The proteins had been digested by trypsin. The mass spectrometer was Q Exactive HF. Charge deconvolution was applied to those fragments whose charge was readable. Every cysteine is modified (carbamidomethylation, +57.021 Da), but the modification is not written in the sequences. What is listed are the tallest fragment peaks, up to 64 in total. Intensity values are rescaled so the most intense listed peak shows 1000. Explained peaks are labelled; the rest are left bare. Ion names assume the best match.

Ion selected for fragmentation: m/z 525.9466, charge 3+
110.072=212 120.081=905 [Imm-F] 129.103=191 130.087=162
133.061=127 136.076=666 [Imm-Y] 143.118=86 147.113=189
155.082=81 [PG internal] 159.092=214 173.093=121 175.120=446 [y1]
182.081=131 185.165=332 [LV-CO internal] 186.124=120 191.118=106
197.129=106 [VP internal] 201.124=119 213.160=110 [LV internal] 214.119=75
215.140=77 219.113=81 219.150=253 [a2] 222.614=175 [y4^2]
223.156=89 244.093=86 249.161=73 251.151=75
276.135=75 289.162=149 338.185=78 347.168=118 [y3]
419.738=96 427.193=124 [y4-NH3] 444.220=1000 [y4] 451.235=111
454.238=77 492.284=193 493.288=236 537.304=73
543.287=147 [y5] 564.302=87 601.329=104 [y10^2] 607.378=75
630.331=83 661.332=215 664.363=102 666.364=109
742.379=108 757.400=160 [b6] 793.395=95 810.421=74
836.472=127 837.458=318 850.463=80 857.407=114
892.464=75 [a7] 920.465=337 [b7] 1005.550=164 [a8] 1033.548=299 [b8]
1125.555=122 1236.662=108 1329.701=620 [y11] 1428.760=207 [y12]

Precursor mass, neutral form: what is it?
1574.818 Da, calculated as (m/z − 1.00728) × 3.

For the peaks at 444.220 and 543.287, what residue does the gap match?
The peaks are 99.067 apart, matching valine (V) with residue mass 99.068.

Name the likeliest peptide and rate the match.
{"FVQRPEYLVPGDR": "very strong, 99%"}

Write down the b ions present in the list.
b6, b7 and b8.

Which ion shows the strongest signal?
Identity of m/z 444.220: y4 - the last 4 residues (PGDR), charge 1+.

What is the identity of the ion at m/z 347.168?
Peak at m/z 347.168, assigned y3: the last 3 residues (GDR), charge 1+.